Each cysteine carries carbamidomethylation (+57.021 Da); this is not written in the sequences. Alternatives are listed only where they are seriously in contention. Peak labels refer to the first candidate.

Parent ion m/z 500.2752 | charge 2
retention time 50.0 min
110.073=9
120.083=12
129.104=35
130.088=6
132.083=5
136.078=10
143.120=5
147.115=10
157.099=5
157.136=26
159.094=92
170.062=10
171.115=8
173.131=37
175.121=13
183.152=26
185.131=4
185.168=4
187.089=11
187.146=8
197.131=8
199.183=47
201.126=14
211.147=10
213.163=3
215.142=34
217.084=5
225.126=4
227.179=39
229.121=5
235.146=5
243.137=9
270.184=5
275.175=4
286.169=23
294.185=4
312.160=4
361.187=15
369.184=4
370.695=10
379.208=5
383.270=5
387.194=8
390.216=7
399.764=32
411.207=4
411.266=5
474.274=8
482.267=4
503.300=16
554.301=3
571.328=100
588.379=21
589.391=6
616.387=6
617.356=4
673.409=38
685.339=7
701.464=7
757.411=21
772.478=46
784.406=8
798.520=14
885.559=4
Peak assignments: [(571.33, "y5+"), (159.09, "Imm-W"), (215.14, "a2+"), (286.17, "y5++"), (757.41, "y6+"), (361.19, "y3+"), (175.12, "y1+"), (370.70, "y6-NH3++"), (243.14, "b2+"), (474.27, "y4+"), (379.21, "y6++"), (411.21, "b3-H2O+"), (225.13, "b2-H2O+"), (554.30, "y5-NH3+")]
Match: ELWPIGER 0.99
Theoretical neutral mass: 998.5185 Da | Intensity explained: 35% | Backbone bonds with an ion: 5 of 7 | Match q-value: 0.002 | Neutral mass: 998.536 Da | Stretches of unproven order: E1-L2, G6-E7
Probably mixed in: ILVGILTNR [z=2] - b2+ 227.18, b4+ 383.27, y3+ 390.22, y4+ 503.30, y5+ 616.39, y6+ 673.41, y7+ 772.48, y8+ 885.56

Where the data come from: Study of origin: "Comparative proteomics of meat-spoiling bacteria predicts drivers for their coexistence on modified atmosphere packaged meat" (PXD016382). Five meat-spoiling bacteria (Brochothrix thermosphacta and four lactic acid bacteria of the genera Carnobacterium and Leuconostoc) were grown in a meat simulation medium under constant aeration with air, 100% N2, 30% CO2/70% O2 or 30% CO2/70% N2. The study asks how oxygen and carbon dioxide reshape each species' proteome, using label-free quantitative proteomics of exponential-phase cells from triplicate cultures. Recorded for this sample: material: bacterial cells; medium: meat simulation medium; time: exponential growth phase. Digestion was done with trypsin. MS instrument: Q Exactive HF-X | fragmentation: HCD.